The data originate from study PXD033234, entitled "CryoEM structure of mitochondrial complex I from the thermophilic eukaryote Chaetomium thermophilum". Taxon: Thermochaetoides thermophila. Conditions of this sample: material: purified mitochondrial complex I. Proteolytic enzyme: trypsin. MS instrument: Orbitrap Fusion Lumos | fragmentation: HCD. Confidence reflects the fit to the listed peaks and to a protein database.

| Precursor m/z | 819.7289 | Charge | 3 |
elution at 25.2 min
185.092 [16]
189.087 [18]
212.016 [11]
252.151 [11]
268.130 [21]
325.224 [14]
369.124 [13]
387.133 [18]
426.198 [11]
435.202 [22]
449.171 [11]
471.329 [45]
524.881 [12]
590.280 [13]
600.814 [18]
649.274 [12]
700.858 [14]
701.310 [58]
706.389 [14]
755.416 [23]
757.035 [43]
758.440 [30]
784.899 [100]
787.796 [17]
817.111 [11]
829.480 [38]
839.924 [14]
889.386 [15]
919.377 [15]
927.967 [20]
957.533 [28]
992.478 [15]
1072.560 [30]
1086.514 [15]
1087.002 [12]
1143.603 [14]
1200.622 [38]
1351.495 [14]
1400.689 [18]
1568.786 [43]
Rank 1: TSPSTESAQPAAEGADGAASAEPVKK, 99%
Precursor mass error: -0.7 ppm | Share of listed intensity explained: 68% | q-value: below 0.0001 | Protein match: non-specific serine/threonine protein kinase (CTHT_0000300, G0RXT3) | Location: 709-734 | Residues the ladder does not order: T1-S2, S4-T5, S7-Q9, P10-A11, A12-E13, G17-A18, S20-E22, P23-K26
Ion assignments:
471.33  y4
758.44  y7 +SAE
829.48  y8 +A
957.53  y10 +GA
1072.56  y11 +D
1143.60  y12 +A
1200.62  y13 +G
600.81  y13(2+)
1400.69  y15 +AE
700.86  y15(2+)
1568.79  y17 +PA
784.90  y17(2+)
927.97  y20(2+) +SAQ
992.48  y21(2+) +E
1086.51  y23(2+) +ST
757.04  y24(3+) +P
189.09  b2 +TS
889.39  b9
839.92  y18-H2O(2+)
268.13  b3-H2O
185.09  internal-SP
325.22  internal-PVK
426.20  internal-PAAEG